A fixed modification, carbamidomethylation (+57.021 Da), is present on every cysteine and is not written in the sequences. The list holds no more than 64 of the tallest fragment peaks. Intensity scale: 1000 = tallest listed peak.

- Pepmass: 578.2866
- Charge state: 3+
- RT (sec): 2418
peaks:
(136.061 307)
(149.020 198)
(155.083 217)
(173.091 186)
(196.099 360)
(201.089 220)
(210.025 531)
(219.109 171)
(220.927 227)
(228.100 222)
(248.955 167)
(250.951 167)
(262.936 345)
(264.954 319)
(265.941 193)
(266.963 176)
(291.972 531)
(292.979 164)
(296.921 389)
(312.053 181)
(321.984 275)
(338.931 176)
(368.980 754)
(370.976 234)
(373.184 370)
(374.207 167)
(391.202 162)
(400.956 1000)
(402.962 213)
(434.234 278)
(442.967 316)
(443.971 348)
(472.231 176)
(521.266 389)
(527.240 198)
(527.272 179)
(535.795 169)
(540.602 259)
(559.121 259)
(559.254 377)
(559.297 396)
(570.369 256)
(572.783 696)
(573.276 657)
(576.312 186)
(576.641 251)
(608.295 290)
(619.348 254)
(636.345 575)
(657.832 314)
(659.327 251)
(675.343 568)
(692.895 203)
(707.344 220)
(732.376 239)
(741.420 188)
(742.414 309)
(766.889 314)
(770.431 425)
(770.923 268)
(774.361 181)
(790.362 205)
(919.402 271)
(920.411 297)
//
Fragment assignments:
434.234	y4
521.266	y5
675.343	y7
790.362	y8
919.402	y9
572.783	y11++
608.295	y12++
657.832	y13++
766.889	y15++
201.089	b2
173.091	a2
920.411	y9 M+1
First choice: EAAFVAPKEDGPSTTGR 99%
Molecular formula: C74H117N21O27
Monoisotopic mass: 1731.8428 Da
Backbone bonds with an ion: 9 of 16
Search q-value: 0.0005
Protein: KRR-R motif-containing protein 1 (CHLRE_12g508200v5, A0A2K3D2R4)
Location: 327-343
Taxon: Chlamydomonas reinhardtii
Order taken from the database: E1-A2, A3-F4, P7-K8, G11-P12, T14-R17

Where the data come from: The sample material stems from Chlamydomonas reinhardtii. The study examines how the green alga Chlamydomonas reinhardtii adapts to moderate salt stress, which raises neutral lipid content without slowing growth. Exponential-phase cultures were given 0.1 M NaCl or plain TAP medium for 24 hours, and the nuclear proteome was compared in three biological replicates per condition. Peptides were generated by digestion with trypsin. Acquired on maXis.